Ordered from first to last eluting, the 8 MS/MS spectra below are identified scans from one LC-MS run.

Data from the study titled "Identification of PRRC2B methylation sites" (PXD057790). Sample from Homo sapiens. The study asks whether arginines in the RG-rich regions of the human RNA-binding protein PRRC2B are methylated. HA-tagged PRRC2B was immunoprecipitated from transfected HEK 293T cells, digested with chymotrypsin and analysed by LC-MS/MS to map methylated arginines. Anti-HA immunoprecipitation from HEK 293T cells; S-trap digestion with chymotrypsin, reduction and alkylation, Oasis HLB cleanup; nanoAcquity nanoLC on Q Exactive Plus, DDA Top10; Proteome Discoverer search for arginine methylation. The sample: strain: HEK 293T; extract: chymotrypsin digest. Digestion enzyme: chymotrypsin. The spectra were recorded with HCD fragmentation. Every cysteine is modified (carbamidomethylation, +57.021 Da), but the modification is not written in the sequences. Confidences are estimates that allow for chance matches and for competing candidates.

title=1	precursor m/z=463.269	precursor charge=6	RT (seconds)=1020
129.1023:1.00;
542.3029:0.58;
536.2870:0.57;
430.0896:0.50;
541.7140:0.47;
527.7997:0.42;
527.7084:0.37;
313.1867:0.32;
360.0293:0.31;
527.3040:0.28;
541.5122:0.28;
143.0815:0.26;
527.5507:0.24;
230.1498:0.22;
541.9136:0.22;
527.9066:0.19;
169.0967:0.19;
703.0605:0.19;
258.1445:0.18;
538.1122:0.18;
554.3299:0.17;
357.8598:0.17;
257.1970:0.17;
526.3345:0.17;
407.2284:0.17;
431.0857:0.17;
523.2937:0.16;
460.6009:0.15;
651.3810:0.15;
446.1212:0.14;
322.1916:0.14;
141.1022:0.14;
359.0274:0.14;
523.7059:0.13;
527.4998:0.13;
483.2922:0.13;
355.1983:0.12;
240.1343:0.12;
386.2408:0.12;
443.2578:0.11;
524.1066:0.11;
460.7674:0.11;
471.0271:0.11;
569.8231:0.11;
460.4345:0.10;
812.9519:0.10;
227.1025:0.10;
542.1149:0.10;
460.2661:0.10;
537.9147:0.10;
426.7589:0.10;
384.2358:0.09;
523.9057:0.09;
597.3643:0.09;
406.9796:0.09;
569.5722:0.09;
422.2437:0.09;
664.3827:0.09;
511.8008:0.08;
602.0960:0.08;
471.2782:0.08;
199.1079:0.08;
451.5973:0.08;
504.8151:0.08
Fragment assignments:
258.1445	y3 +PAA
386.2408	y4 +K
322.1916	y6 2+ +EK
536.2870	y10 2+
357.8598	y10 3+
664.3827	y12 2+ +KK
443.2578	y12 3+
812.9519	y15 2+ +PAE
542.3029	y15 3+
703.0605	y19 3+
143.0815	b2 +AA
597.3643	b6
511.8008	b10 2+
384.2358	b11 3+ +K
240.1343	y3-H2O
313.1867	y6-H2O 2+
355.1983	b4-NH3
483.2922	b5-NH3
651.3810	b7-NH3
460.2661	prec-H2O 6+
460.4345	prec-NH3 6+
554.3299	int PAEKK
460.6009	prec-NH3 6+ isotope
460.7674	prec-NH3 6+ 2nd isotope
Candidate peptides:
1. AATKKPAPEKKPAEKKPTTEEKKPAA (prob. 0.90)
Formula: C123H212N34O38
Precursor neutral mass: 2773.570 Da
Cleavage: one end was not made by the enzyme

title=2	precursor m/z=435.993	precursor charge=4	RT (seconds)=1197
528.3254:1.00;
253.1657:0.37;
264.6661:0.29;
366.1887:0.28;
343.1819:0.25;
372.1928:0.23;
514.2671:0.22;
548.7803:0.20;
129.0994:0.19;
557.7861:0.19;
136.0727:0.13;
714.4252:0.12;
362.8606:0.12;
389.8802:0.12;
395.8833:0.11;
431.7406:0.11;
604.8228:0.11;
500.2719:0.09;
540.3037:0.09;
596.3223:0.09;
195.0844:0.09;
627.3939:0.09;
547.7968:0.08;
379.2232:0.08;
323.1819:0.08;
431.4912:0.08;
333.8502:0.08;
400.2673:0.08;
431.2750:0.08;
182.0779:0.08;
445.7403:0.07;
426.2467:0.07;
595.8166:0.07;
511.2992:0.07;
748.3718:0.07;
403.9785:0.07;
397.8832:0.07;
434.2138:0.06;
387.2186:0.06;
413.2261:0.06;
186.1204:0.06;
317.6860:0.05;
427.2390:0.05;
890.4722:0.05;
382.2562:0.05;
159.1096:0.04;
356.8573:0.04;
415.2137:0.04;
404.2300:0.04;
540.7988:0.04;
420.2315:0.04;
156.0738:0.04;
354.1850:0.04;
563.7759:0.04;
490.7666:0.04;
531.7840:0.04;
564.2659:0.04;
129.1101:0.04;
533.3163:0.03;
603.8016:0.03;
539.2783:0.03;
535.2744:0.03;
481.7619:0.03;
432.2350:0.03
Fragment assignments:
431.2750	y3 +KRQ
528.3254	y4 +P
264.6661	y4 2+
627.3939	y5 +V
714.4252	y6 +S
426.2467	y7 2+ +H
490.7666	y8 2+ +E
540.3037	y9 2+ +V
604.8228	y10 2+ +E
323.1819	b3 +HGK
420.2315	b4 +P
533.3163	b5 +I
890.4722	b8 +EVE
445.7403	b8 2+
514.2671	b9 2+ +H
343.1819	b9 3+
557.7861	b10 2+ +S
372.1928	b10 3+
511.2992	y4-NH3
481.7619	y8-H2O 2+
531.7840	y9-NH3 2+
595.8166	y10-H2O 2+
548.7803	b10-H2O 2+
431.4912	prec-H2O 4+
431.7406	prec-NH3 4+
382.2562	int PKR
596.3223	y10-H2O 2+ isotope
Candidate peptides:
1. HGKPIEVEHSVPKRQ (prob. 0.99)
Formula: C76H125N25O22
Precursor neutral mass: 1739.943 Da
Cleavage: one end was not made by the enzyme

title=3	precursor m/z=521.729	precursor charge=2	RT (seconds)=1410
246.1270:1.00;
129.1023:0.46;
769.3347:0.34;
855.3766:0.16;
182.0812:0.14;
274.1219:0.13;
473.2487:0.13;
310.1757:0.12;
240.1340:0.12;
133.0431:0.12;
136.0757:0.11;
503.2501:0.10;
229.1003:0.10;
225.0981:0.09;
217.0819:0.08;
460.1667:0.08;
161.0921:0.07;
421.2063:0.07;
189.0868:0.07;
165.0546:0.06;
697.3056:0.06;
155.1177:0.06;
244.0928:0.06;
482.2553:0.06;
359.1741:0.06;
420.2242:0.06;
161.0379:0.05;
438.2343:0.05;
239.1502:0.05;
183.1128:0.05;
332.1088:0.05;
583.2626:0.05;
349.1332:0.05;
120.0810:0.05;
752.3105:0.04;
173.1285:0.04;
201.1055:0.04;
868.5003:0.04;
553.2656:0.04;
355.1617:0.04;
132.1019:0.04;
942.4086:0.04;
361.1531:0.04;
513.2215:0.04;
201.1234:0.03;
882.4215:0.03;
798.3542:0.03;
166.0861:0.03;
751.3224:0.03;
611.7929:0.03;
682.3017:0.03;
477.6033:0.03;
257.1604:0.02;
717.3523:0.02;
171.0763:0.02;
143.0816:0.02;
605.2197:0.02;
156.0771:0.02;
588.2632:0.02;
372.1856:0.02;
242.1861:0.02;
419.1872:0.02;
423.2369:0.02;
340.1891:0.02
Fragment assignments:
182.0812	y1 +Y
310.1757	y2 +K
438.2343	y3 +Q
553.2656	y4 +D
682.3017	y5 +E
769.3347	y6 +S
882.4215	y7 +I
274.1219	b2 +CI
361.1531	b3 +S
605.2197	b5 +ED
420.2242	y3-H2O
421.2063	y3-NH3
751.3224	y6-H2O
752.3105	y6-NH3
133.0431	a1
246.1270	a2
173.1285	int IS-CO
183.1128	int IS-H2O
189.0868	int SE-CO
201.1234	int IS
217.0819	int SE
244.0928	int DQ
257.1604	int QK
332.1088	int SED
372.1856	int DQK
460.1667	int SEDQ
136.0757	Imm-Y
Candidate peptides:
1. CISEDQKY (prob. 0.99)
Formula: C43H67N11O17S
Precursor neutral mass: 1041.443 Da
Cleavage: one end was not made by the enzyme

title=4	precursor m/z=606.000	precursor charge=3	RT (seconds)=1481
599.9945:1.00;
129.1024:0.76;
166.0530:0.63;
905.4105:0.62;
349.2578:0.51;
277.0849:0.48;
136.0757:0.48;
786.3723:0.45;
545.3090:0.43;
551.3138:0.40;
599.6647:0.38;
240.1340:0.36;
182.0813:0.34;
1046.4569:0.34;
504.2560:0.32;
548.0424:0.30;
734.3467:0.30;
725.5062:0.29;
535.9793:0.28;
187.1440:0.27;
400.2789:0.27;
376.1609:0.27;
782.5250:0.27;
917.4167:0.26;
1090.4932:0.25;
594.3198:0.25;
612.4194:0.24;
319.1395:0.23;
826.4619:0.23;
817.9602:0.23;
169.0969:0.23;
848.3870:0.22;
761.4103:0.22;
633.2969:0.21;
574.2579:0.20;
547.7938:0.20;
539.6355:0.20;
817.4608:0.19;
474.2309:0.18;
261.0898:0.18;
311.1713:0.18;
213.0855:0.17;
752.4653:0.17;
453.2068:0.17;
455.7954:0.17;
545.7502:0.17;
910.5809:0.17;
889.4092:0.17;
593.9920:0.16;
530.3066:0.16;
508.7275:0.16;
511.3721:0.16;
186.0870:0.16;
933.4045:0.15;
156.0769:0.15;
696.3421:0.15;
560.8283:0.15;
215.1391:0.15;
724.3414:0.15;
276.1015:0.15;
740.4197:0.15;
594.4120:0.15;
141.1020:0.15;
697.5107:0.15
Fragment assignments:
182.0813	y1 +Y
319.1395	y2 +H
376.1609	y3 +G
504.2560	y4 +K
633.2969	y5 +E
734.3467	y6 +T
848.3870	y7 +N
905.4105	y8 +G
453.2068	y8 2+
1090.4932	y10 +GQ
545.7502	y10 2+
511.3721	b4
612.4194	b5 +T
725.5062	b6 +I
782.5250	b7 +G
910.5809	b8 +Q
455.7954	b8 2+
817.4608	b15 2+
508.7275	y9-NH3 2+
594.4120	b5-H2O
740.4197	b14-NH3 2+
697.5107	a6
599.6647	prec-H2O 3+
599.9945	prec-NH3 3+
136.0757	Imm-Y
817.9602	b15 2+ isotope
Candidate peptides:
1. LRKITIGQGNTEKGHY at M+1 (prob. 0.99)
Formula: C79H131N25O24
Precursor neutral mass: 1814.978 Da (M+1 peak)

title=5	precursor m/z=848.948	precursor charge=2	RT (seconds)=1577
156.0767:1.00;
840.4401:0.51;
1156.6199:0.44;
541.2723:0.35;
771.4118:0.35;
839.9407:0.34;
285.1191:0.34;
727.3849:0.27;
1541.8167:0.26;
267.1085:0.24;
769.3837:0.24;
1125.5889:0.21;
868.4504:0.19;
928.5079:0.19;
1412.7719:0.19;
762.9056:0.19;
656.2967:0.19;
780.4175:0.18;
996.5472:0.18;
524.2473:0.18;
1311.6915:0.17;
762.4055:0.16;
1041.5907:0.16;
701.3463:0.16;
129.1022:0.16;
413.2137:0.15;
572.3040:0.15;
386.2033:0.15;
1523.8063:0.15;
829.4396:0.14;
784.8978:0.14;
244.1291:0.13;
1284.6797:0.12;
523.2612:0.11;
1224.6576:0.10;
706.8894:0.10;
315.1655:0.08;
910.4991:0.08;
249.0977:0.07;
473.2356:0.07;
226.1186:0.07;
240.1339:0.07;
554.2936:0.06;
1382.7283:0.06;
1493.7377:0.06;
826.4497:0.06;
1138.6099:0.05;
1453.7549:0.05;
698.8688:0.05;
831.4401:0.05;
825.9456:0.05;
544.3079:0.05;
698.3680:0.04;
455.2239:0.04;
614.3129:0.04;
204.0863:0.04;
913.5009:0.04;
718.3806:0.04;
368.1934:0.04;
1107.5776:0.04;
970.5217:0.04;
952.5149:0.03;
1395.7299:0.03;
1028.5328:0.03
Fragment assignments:
156.0767	y1 +H
285.1191	y2 +E
413.2137	y3 +K
541.2723	y4 +Q
656.2967	y5 +D
769.3837	y6 +L
868.4504	y7 +V
996.5472	y8 +K
1125.5889	y9 +E
1224.6576	y10 +V
1311.6915	y11 +S
1382.7283	y12 +A
1453.7549	y13 +A
727.3849	y13 2+
784.8978	y14 2+ +D
244.1291	b2 +KD
315.1655	b3 +A
386.2033	b4 +A
473.2356	b5 +S
572.3040	b6 +V
701.3463	b7 +E
829.4396	b8 +K
928.5079	b9 +V
1041.5907	b10 +L
1156.6199	b11 +D
1284.6797	b12 +Q
1412.7719	b13 +K
706.8894	b13 2+
1541.8167	b14 +E
771.4118	b14 2+
267.1085	y2-H2O
523.2612	y4-H2O
524.2473	y4-NH3
1107.5776	y9-H2O
718.3806	y13-H2O 2+
226.1186	b2-H2O
368.1934	b4-H2O
455.2239	b5-H2O
554.2936	b6-H2O
910.4991	b9-H2O
1138.6099	b11-H2O
1523.8063	b14-H2O
762.4055	b14-H2O 2+
762.9056	b14-NH3 2+
544.3079	a6
839.9407	prec-H2O 2+
840.4401	prec-NH3 2+
Candidate peptides:
1. KDAASVEKVLDQKEH (prob. 0.99)
Formula: C72H121N21O26
Precursor neutral mass: 1695.881 Da
Cleavage: one end was not made by the enzyme

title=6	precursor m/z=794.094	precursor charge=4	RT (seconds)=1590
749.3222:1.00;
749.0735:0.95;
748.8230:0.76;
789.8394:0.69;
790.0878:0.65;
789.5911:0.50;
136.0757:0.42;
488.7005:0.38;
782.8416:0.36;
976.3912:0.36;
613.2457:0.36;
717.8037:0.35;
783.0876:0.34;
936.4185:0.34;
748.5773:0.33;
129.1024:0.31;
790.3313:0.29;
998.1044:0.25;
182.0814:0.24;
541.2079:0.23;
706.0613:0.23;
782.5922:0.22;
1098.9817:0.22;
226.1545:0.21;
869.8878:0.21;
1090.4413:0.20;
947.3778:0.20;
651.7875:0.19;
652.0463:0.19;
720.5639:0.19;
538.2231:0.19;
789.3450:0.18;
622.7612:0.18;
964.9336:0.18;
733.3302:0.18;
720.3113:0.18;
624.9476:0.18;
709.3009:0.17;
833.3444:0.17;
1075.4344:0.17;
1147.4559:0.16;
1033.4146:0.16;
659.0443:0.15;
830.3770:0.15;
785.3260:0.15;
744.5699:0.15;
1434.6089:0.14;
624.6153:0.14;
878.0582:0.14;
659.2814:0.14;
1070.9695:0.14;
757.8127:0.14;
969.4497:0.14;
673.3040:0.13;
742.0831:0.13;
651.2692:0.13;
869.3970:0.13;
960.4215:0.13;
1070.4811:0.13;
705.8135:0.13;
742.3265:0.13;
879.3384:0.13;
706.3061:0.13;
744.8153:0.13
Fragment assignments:
182.0814	y1 +Y
541.2079	y5
879.3384	y9
976.3912	y10 +P
488.7005	y10 2+
1033.4146	y11 +G
1090.4413	y12 +G
1147.4559	y13 +G
622.7612	y14 2+ +P
651.2692	y15 2+ +G
869.8878	y19 2+
969.4497	y21 2+ +KA
673.3040	b5
833.3444	b6 +C
947.3778	b7 +N
1075.4344	b8 +Q
538.2231	b8 2+
1434.6089	b11 +CKA
717.8037	b11 2+
830.3770	b13 2+ +PK
936.4185	b15 2+ +PD
624.6153	b15 3+
964.9336	b16 2+ +G
1070.4811	b19 2+ +PGG
1098.9817	b20 2+ +G
878.0582	b25 3+
709.3009	b11-NH3 2+
757.8127	b12-NH3 2+
789.3450	prec-H2O 4+
789.5911	prec-NH3 4+
226.1545	int PK
136.0757	Imm-Y
624.9476	b15 3+ isotope
789.8394	prec-NH3 4+ isotope
790.0878	prec-NH3 4+ 2nd isotope
790.3313	prec-NH3 4+ 3rd isotope
Candidate peptides:
1. SWRNECNQCKAPKPDGPGGGPGGSHMGGNY at M+1 (prob. 0.99)
Formula: C130H194N44O44S3
Precursor neutral mass: 3172.347 Da (M+1 peak)

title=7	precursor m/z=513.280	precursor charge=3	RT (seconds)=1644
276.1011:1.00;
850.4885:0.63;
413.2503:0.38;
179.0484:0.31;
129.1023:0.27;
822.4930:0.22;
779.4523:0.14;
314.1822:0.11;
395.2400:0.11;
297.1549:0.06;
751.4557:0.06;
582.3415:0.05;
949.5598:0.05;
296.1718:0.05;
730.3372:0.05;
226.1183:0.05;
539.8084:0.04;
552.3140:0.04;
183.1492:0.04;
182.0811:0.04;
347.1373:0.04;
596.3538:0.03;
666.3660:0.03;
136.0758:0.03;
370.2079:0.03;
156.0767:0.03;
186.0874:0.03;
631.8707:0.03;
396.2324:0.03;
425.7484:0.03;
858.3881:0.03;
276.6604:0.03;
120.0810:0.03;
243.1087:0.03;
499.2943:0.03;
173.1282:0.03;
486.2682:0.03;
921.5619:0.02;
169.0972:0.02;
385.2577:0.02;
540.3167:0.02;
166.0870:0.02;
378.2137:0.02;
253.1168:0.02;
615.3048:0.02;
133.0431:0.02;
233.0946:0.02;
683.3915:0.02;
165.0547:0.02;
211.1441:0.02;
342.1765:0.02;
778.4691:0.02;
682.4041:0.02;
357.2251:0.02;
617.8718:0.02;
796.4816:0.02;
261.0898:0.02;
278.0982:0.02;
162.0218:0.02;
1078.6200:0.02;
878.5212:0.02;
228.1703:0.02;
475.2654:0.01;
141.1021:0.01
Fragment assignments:
179.0484	y1 +C
276.1011	y2 +P
347.1373	y3 +A
186.0874	b2 +AN
314.1822	b3 +K
413.2503	b4 +V
1078.6200	b12
539.8084	b12 2+
596.3538	b13 2+ +I
631.8707	b14 2+ +A
296.1718	b3-H2O
297.1549	b3-NH3
395.2400	b4-H2O
385.2577	a4
141.1021	int PA-CO
169.0972	int PA
228.1703	int KV
133.0431	Imm-C(cam)
Candidate peptides:
1. ANKVPAAARAGAIAPC (prob. 0.90)
Formula: C65H112N22O19S
Precursor neutral mass: 1536.818 Da
Cleavage: one end was not made by the enzyme

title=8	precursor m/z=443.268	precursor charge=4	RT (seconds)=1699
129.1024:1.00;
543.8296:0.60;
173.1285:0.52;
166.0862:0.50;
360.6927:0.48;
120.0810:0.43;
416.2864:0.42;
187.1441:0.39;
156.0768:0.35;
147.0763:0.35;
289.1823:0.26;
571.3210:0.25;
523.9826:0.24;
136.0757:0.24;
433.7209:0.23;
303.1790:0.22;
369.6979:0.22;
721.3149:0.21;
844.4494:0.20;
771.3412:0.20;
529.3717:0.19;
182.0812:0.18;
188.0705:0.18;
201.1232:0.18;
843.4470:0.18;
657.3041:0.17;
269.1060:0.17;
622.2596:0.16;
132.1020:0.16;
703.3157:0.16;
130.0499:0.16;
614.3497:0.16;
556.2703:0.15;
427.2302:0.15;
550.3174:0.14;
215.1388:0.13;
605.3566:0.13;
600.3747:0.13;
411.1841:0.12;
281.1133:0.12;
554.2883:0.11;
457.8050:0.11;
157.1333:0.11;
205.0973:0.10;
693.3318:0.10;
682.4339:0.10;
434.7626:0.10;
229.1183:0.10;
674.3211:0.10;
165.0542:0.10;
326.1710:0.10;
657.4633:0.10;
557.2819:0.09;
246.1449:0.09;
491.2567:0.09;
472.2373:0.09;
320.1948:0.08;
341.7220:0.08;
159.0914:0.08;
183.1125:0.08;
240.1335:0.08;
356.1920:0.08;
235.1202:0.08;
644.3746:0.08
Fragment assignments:
132.1020	y1 +L
416.2864	y4 +GGK(me3)
529.3717	y5 +L
657.4633	y6 +K
457.8050	y8 2+ +KE
543.8296	y10 2+ +GD
600.3747	y11 2+ +I
523.9826	y14 3+ +KNQ
201.1232	b2 +SL
571.3210	b5 +KNQ
183.1125	b2-H2O
554.2883	b5-NH3
173.1285	a2
356.1920	int NQI
Candidate peptides:
1. SLKNQIGDKEKLGGK(me3)L (prob. 0.85)
Formula: C78H140N22O24
Precursor neutral mass: 1769.043 Da